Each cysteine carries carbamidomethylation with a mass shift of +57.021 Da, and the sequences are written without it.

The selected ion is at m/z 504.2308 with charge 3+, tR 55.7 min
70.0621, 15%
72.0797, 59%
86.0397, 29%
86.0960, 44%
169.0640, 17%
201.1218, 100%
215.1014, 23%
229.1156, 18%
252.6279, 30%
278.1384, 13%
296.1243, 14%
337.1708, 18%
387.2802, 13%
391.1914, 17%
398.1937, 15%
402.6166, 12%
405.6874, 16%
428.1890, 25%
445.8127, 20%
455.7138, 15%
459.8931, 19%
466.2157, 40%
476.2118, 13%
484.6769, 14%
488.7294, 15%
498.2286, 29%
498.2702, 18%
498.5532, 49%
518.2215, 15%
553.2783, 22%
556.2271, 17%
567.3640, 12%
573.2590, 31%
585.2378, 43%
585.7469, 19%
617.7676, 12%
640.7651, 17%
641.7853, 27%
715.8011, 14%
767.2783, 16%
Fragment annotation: nothing assigned
Peptide matches: no confident match

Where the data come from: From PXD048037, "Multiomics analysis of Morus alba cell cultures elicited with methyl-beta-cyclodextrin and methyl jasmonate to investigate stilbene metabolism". The analysed material came from Morus alba. Recorded for this sample: material: suspension culture cells; extract: total protein, phenol extraction, tryptic digest. Cleavage enzyme: trypsin. Precursors were fragmented using CID; instrument: 6550 iFunnel Q-TOF LC/MS.